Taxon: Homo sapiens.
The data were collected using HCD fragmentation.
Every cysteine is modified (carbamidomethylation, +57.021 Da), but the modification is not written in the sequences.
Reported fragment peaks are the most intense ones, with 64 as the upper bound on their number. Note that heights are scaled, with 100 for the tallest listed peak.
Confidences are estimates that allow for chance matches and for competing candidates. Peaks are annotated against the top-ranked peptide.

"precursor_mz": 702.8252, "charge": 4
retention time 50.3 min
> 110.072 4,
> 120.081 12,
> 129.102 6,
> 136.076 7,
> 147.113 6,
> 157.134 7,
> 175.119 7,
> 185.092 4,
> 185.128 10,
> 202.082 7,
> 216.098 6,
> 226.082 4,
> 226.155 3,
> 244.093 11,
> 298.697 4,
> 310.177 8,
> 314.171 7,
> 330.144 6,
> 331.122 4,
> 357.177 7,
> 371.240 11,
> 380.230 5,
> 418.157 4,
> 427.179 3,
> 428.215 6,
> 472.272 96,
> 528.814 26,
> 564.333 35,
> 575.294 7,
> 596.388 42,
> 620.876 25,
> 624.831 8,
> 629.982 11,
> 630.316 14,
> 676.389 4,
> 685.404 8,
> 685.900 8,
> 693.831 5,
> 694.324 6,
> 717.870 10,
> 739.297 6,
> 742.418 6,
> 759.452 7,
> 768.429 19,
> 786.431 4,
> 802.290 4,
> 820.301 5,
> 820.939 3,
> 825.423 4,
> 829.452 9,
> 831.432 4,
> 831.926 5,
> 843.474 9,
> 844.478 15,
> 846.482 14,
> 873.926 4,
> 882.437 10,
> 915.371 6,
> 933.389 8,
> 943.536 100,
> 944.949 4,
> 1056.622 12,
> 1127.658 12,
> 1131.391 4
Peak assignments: 175.119: y1 +R, 371.240: y3 +PV, 596.388: y5 +PK, 298.697: y5^2, 759.452: y6 +Y, 380.230: y6^2, 846.482: y7 +S, 943.536: y8 +P, 472.272: y8^2, 1056.622: y9 +L, 528.814: y9^2, 1127.658: y10 +A, 564.333: y10^2, 620.876: y11^2 +L, 742.418: y13^2 +NE, 829.452: y15^2 +SS, 933.389: b16^2, 676.389: y12-H2O^2, 820.939: y15-NH3^2, 157.134: int. LA-CO, 185.092: int. PS, 185.128: int. LA, 202.082: int. SN, 216.098: int. NE-CO, 226.082: int. NE-H2O, 226.155: int. PK, 244.093: int. NE, 314.171: int. ELA, 331.122: int. SNE, 357.177: int. NEL, 418.157: int. SSNE, 428.215: int. NELA, 110.072: imm(H), 120.081: imm(F), 136.076: imm(Y)
Candidate: CGHIFCN[Deamidated]TCSSNELALPSYPKPVR [80%] or CGHIFCNTCSSNELALPSYPKPVR isolated at M+1 [5%] or anything else [15%]
The 1 Da shift has two readings: isotope or deamidation.
Observed mass: 2807.272 Da